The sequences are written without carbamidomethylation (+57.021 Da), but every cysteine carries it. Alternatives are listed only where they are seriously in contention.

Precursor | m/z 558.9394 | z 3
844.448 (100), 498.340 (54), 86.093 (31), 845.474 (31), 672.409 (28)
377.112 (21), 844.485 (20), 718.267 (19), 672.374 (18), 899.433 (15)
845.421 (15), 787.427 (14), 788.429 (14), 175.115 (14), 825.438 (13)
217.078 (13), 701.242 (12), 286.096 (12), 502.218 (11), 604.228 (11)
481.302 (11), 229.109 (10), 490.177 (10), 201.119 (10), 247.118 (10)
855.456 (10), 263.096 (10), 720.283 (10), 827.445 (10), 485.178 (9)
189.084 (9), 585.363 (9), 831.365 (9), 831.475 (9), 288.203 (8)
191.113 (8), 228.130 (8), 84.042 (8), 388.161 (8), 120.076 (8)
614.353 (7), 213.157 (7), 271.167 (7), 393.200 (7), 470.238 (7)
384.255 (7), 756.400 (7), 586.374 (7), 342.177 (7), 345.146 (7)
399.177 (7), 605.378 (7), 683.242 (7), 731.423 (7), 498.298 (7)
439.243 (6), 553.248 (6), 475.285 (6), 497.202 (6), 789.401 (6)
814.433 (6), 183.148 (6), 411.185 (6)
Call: SECLNNIGDSSPLIR
How sure: firm
Runners-up: none close
Molecular formula: C68H115N21O26S
Precursor error: -4.7 ppm
Matched intensity: 41%
Bond coverage: 9 of 14
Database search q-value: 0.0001
Protein match: Transportin-1 (TNPO1, Q92973)
Location: 101-115
Protein's organism: Homo sapiens
Neutral mass: 1673.796 Da
Stretches of unproven order: S1-E2, L4-N5, N6-I7, P12-L13, I14-R15
What each peak is: [(288.203, "y2"), (498.340, "y4"), (585.363, "y5"), (672.409, "y6"), (787.427, "y7"), (844.448, "y8"), (217.078, "b2"), (377.112, "b3"), (604.228, "b5"), (831.365, "b7"), (384.255, "y3-NH3"), (701.242, "b6-NH3"), (189.084, "a2"), (342.177, "LNN internal"), (388.161, "CLN internal"), (788.429, "y7 isotope")]

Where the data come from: The sample analysed here came from Homo sapiens. Sample conditions: strain: 201B7 induced pluripotent stem cell line (passage 32); material: cell lysate tryptic digest. The peptides result from digestion with trypsin. Mass spectrometer used: TripleTOF 5600.